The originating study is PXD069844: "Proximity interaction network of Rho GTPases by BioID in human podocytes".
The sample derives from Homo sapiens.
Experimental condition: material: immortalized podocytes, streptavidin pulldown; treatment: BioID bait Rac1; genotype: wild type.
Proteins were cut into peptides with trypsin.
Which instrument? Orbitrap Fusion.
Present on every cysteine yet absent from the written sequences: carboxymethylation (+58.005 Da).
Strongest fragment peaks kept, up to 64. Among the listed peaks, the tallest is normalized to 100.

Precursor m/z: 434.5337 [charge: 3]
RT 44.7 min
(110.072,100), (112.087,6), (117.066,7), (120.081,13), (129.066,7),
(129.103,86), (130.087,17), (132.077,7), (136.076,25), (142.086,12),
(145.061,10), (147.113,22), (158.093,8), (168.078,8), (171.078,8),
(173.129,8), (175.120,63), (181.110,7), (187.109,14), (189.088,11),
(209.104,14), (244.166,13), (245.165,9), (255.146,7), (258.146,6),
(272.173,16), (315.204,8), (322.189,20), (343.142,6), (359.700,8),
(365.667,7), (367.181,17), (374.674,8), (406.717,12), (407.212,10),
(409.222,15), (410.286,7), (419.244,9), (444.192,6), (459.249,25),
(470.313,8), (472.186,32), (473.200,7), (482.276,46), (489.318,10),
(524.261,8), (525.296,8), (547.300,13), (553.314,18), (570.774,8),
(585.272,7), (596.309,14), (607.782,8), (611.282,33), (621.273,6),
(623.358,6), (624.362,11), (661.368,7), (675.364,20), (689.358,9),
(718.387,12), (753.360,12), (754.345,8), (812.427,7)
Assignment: SGETDHQQFPR
Chance of being right: 99%
Theoretical neutral mass: 1300.5796 Da; Cleavages seen: 8 of 10; Protein match: Ankyrin repeat domain-containing protein 26 (ANKRD26, Q9UPS8); Neutral mass: 1300.579 Da; Order taken from the database: E3-D5
What each peak is:
110.072: immonium H
112.087: immonium R-NH3
117.066: a2
120.081: immonium F
145.061: b2
158.093: y1-NH3
175.120: y1
255.146: y2-NH3
272.173: y2
406.717: y6++
419.244: y3
547.300: y4
607.782: y10++
675.364: y5
812.427: y6